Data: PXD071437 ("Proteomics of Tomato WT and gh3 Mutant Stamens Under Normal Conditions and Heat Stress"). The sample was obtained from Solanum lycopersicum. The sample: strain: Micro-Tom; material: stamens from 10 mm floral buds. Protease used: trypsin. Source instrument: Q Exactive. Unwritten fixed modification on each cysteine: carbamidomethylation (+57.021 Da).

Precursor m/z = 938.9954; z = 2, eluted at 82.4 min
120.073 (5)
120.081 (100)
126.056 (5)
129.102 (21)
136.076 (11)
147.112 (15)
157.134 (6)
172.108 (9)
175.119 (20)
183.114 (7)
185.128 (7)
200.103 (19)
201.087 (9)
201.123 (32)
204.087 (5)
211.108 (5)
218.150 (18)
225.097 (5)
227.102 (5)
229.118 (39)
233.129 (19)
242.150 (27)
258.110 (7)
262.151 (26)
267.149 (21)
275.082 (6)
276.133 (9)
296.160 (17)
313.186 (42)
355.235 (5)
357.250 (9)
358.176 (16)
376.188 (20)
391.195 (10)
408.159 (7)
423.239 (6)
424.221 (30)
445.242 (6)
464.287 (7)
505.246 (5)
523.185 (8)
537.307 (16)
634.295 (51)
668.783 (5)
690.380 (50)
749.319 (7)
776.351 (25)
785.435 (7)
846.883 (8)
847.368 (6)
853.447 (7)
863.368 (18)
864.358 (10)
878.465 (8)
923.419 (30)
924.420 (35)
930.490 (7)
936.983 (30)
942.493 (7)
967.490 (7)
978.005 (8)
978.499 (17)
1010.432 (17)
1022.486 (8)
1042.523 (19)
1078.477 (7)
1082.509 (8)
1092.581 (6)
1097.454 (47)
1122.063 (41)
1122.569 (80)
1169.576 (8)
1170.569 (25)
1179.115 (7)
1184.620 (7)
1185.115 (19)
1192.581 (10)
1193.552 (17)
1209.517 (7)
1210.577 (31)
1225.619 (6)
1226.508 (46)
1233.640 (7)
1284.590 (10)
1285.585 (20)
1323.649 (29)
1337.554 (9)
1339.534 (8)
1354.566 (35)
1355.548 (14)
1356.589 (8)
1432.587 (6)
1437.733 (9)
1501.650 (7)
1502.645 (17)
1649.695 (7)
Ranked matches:
* QALQLLQDNYPEFVAK [0.99]
Mods: none | Elemental formula: C86H133N21O26 | Theoretical neutral mass: 1875.9731 Da | Intensity explained: 35% | Protein: Patellin-3 (A0A3Q7IUK7) | Order not fixed by the main ion series: Q1-A2, Q4-L5, P11-E12, F13-V14
Labelled peaks:
| m/z | ion |
|---|---|
| 147.112 | y1+ |
| 218.150 | y2+ |
| 464.287 | y4+ |
| 690.380 | y6+ |
| 853.447 | y7+ |
| 967.490 | y8+ |
| 1082.509 | y9+ |
| 1210.577 | y10+ |
| 1323.649 | y11+ |
| 200.103 | b2+ |
| 313.186 | b3+ |
| 129.102 | y1-H2O+ |
| 201.123 | y2-NH3+ |
| 1193.552 | y10-NH3+ |
| 296.160 | b3-NH3+ |
| 423.239 | b4-H2O+ |
| 424.221 | b4-NH3+ |
| 537.307 | b5-NH3+ |
| 1170.569 | b10-NH3+ |
| 172.108 | a2+ |
| 930.490 | prec-NH3++ |
| 355.235 | int LQL |
| 358.176 | int EFV-H2O |
| 376.188 | int EFV |
| 120.081 | F immonium |
| 136.076 | Y immonium |
Likely interfering peptide: ALPYM(ox)DFVFGNETEAR (2+, m/z 938.43): y1+ 175.119, b2+ 185.128, b4+ 445.242, y7+ 776.351, y8+ 923.419, y9+ 1022.486, y11+ 1284.590